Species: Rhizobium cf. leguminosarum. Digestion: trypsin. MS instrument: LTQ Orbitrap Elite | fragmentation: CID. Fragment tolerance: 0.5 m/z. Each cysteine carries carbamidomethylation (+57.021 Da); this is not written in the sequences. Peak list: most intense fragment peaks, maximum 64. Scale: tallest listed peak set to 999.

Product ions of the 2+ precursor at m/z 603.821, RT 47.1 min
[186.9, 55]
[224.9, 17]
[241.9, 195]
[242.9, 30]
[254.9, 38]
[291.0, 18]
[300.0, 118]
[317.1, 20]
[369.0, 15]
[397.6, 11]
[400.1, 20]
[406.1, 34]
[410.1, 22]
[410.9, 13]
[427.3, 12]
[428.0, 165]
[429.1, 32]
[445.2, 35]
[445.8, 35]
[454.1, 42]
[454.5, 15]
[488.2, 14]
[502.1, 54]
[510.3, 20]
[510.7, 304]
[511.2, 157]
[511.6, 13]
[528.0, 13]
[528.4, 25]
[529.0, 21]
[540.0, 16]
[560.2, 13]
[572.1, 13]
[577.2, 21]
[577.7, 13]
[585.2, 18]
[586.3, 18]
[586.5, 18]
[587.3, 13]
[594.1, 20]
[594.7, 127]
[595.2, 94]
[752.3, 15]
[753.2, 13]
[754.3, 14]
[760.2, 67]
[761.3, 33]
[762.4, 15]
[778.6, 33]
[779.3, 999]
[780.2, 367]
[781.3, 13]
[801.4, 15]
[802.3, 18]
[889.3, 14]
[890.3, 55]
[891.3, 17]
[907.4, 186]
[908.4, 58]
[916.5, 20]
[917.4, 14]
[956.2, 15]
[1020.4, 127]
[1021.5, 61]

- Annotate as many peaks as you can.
  406.1 [y4]; 779.3 [y7]; 907.4 [y8]; 454.1 [y8++]; 1020.4 [y9]; 510.7 [y9++]; 300.0 [b3]; 428.0 [b4]; 916.5 [b8]; 890.3 [y8-NH3]; 445.2 [y8-H2O++]; 410.1 [b4-H2O]; 400.1 [a4]; 594.7 [precursor-H2O++]; 429.1 [b4 M+1]; 780.2 [y7 M+1]; 891.3 [y8-NH3 M+1]; 908.4 [y8 M+1]; 917.4 [b8 M+1]; 1021.5 [y9 M+1]

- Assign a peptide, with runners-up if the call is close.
  SVLQPYIDSGK, probability 0.99

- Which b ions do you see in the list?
  b3, b4 and b8.

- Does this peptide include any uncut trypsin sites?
  Count: 0.